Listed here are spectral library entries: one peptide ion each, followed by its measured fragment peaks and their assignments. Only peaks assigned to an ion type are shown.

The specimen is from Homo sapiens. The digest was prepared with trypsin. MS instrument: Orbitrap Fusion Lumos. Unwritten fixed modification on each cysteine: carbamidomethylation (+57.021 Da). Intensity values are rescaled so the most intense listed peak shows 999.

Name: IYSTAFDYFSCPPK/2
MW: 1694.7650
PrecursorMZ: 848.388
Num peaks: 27
147.112 68 y1
171.076 72 ST-H2O internal
189.086 33 ST internal
226.153 38 y2-H2O
244.165 176 y2
249.159 592 a2
251.102 69 YS internal
277.154 219 b2
279.097 28 DY internal
323.206 59 y3-H2O
334.139 110 AFD internal
341.218 999 y3
346.174 52 b3-H2O
364.182 38 b3
407.190 32 STAF internal
426.163 43 FDY internal
447.221 55 b4-H2O
501.248 162 y4
588.281 205 y5
735.350 155 y6
898.412 266 y7
1013.439 259 y8
1160.506 364 y9
1231.550 218 y10
1332.585 97 y11
1419.623 379 y12
1582.679 38 y13
Estimated probability: 99%

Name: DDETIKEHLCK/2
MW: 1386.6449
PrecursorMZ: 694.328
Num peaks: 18
129.102 999 y1-H2O
130.086 143 y1-NH3
147.112 295 y1
203.065 108 a2
231.060 202 b2
307.143 444 y2
360.106 242 b3
420.231 149 y3
443.141 297 b4-H2O
461.154 184 b4
557.284 202 y4
570.293 122 y9-H2O++
636.813 172 y10++
814.418 370 y6
927.498 251 y7
968.446 150 b8
1028.543 123 y8
1081.520 317 b9
Estimated probability: 99%

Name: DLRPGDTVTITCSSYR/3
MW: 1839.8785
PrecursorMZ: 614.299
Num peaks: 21
175.118 172 y1
201.123 120 a2
385.215 103 b3
387.162 74 y6++
425.215 53 y3
469.237 78 b9-H2O++
512.247 271 y4
539.296 66 b5
654.321 253 b6
672.277 490 y5
737.353 176 b7-H2O
755.367 516 b7
773.324 999 y6
826.436 116 a8
854.434 263 b8
886.411 274 y7
937.474 306 b9-H2O
955.483 324 b9
987.455 500 y8
1040.570 61 a10
1068.557 80 b10
Estimated probability: 99%

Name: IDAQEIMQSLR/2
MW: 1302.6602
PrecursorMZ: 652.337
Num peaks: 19
175.118 190 y1
200.103 210 AQ internal
201.123 254 a2
229.118 639 b2
288.203 144 y2
300.156 101 b3
329.144 80 AQE internal
375.234 205 y3
493.757 140 y8-H2O++
503.294 149 y4
557.260 198 b5
634.334 755 y5
747.417 909 y6
876.459 999 y7
987.506 131 y8-NH3
1004.522 313 y8
1075.558 416 y9
1173.559 135 y10-NH3
1190.579 421 y10
Estimated probability: 99%